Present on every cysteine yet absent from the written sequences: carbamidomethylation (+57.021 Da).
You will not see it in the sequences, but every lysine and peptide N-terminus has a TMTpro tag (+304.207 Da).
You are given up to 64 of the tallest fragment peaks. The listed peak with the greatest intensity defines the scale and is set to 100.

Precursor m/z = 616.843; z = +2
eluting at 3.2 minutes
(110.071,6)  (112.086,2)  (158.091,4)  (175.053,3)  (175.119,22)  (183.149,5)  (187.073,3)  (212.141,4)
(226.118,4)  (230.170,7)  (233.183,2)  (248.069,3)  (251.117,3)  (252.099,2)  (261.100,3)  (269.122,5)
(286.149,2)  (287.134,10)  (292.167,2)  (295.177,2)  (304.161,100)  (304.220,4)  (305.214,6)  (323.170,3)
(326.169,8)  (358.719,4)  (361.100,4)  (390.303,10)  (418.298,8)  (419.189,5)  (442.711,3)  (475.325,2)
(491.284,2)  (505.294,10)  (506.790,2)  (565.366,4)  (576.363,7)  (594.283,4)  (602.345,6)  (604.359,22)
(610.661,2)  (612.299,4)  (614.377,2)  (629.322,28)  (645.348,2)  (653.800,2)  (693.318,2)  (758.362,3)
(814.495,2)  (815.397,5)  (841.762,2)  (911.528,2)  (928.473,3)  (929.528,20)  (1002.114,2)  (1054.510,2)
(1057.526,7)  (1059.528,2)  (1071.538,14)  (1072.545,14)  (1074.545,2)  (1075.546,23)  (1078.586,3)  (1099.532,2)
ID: IGEPIDER - very strong, 99%
PTMs: only the fixed ones; Monoisotopic mass: 1231.6733 Da; Backbone bonds with an ion: 6 of 7; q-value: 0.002; From protein: ATP synthase F(1) complex subunit beta, mitochondrial (ATP5F1B, P06576); Cleavage: one end was not made by the enzyme; Order taken from the database: P4-I5
Fragment annotation:
304.161 y2
629.322 y5
604.359 b3
175.119 y1
929.528 b6
390.303 a1
287.134 y2-17
326.169 internal PID
418.298 b1
576.363 a3
305.214 tag ion
419.189 y3
815.397 y7
612.299 y5-17
158.091 y1-17
758.362 y6
187.073 internal GE
112.086 imm R-17
814.495 b5
286.149 y2-18
475.325 b2
911.528 b6-18

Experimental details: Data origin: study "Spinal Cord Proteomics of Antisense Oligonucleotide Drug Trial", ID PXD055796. The biological material was derived from Homo sapiens. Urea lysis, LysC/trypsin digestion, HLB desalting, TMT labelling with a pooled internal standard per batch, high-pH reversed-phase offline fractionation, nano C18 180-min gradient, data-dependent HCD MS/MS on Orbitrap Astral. The digesting enzyme was trypsin. Spectra were recorded on Orbitrap Astral using HCD fragmentation.